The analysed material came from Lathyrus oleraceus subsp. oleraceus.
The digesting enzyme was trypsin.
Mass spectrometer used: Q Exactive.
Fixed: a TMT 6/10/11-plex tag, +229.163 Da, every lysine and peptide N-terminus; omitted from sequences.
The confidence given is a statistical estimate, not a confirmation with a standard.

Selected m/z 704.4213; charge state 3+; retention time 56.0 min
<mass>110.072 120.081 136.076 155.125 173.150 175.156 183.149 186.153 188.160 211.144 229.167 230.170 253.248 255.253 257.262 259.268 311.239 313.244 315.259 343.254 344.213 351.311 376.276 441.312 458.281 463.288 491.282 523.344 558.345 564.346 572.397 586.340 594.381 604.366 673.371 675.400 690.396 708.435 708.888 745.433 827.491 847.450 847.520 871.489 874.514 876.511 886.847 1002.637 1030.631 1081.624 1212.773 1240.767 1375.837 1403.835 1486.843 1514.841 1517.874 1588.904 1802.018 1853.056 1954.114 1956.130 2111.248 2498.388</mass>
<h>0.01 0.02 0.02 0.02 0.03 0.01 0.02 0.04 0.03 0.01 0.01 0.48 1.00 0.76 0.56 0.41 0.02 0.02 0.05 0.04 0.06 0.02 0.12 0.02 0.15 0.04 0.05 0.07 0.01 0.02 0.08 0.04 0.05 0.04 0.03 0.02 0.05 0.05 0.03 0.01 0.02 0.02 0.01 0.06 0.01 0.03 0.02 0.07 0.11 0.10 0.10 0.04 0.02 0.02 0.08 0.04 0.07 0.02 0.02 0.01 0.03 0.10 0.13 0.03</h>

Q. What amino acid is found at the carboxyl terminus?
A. K, that is, lysine.

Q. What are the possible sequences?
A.
1. LDQSKPIYNAFK - 99%

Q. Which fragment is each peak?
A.
y1 376.276
y2 523.344
y3 594.381
y5 871.489
y7 1081.624
y10(2+) 827.491
b1 343.254
b2 458.281
b3 586.340
b4 673.371
b5 1030.631
b6(2+) 564.346
b7 1240.767
b8 1403.835
b9 1517.874
b10 1588.904
a1 315.259
a3 558.345
a5 1002.637
a7 1212.773
a8 1375.837
prec 2111.248
imm F 120.081
imm Y 136.076
cleaved tag 230.170